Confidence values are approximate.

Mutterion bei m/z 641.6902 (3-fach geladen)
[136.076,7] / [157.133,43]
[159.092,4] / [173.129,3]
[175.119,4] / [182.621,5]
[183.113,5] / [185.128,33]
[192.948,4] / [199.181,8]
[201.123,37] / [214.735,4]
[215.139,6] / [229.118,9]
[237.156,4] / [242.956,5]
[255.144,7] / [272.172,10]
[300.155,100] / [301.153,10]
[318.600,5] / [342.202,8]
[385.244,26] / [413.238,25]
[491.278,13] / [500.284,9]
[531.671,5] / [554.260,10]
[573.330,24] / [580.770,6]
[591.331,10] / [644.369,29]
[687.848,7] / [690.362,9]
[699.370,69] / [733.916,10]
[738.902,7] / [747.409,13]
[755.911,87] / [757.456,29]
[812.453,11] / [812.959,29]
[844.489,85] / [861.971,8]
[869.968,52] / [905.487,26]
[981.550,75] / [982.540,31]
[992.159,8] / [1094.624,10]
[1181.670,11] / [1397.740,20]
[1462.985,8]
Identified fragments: 175.119 [y1 +R]; 272.172 [y2 +P]; 573.330 [y5 +TSL]; 644.369 [y6 +A]; 757.456 [y7 +L]; 844.489 [y8 +S]; 981.550 [y9 +H]; 491.278 [y9^2]; 1094.624 [y10 +L]; 1181.670 [y11 +S]; 591.331 [y11^2]; 1397.740 [y13 +SE]; 699.370 [y13^2]; 755.911 [y14^2 +L]; 812.453 [y15^2 +I]; 869.968 [y16^2 +D]; 905.487 [y17^2 +A]; 185.128 [b2 +LA]; 300.155 [b3 +D]; 413.238 [b4 +I]; 255.144 [y2-NH3]; 690.362 [y13-H2O^2]; 747.409 [y14-NH3^2]; 157.133 [a2]; 385.244 [a4]; 173.129 [internal LS-CO]; 183.113 [internal LS-H2O]; 201.123 [internal LS]; 229.118 [internal DI]; 342.202 [internal DIL]
Hits: {"LADILSESLHSLATSLPR": "confident"}
Formula: C84H143N23O28
Theoretical neutral mass: 1922.0473 Da
Error: +0.8 ppm
Stretches of unproven order: S6-E7, T14-L16

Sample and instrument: This one is from Homo sapiens. Recorded for this sample: run type: fraction series; strain: Hep3B; material: cells; health: hepatocellular carcinoma; method: Q Exactive, data-dependent LC-MS/MS; fraction: fraction 20. For these spectra the fragmentation method was HCD.